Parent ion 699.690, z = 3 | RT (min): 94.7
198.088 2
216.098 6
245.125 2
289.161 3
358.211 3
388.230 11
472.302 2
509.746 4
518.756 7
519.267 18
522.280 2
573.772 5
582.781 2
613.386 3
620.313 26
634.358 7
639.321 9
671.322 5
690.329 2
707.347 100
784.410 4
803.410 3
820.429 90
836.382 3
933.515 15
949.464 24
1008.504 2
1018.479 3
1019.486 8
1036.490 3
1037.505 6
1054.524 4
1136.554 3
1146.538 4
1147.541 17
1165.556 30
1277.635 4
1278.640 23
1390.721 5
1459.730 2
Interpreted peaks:
289.16 y2 +NR
388.23 y3 +V
519.27 y4 +M
620.31 y5 +T
707.35 y6 +S
933.52 y8 +II
639.32 y11++ +ESQ
358.21 b3 +LPF
634.36 b5 +IY
820.43 b7 +GE
949.46 b8 +E
1036.49 b9 +S
1277.64 b11 +QI
1390.72 b12 +I
690.33 y6-NH3
803.41 y7-NH3
522.28 y9-H2O++
1018.48 b9-H2O
1146.54 b10-H2O
1459.73 b13-H2O
1008.50 a9
198.09 int(SQ-H2O)
216.10 int(SQ)
245.13 int(PF)
Putative peptide: LPFIYGEESQIISTMVNR
Confidence: very high, 99%
Chemical formula: C94H149N23O29S; Theoretical neutral mass: 2096.0612 Da; Matched intensity: 73%; Observed mass: 2096.048 Da

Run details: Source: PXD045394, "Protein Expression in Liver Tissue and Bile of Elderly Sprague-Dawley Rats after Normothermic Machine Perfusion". Sample species: Rattus norvegicus. The sample: strain: Sprague-Dawley; material: liver tissue. Digestion protease: trypsin. Source instrument: impact II.